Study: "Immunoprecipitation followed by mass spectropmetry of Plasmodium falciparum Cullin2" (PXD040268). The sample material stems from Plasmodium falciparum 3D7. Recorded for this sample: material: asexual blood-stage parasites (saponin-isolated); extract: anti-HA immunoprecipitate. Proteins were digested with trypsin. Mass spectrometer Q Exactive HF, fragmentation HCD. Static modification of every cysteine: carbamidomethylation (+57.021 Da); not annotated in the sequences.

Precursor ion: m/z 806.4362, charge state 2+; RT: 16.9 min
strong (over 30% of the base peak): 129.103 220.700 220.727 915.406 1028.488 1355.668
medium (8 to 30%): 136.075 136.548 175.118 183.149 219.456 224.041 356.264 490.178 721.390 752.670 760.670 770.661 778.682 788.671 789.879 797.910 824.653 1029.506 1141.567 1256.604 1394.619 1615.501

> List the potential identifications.
1) KKVDILTQEMHNR	0.99

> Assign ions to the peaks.
175.118  y1
915.406  y7
1028.488  y8
1141.567  y9
1256.604  y10
1355.668  y11
356.264  b3

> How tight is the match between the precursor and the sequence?
That is an error of +1.0 ppm, since the calculated m/z is 806.4354.

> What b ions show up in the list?
b3.

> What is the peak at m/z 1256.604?
m/z 1256.604 is labelled y10, which refers to the last 10 residues (DILTQEMHNR), charge 1+.

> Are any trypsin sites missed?
Yes, 2: after K1 and K2.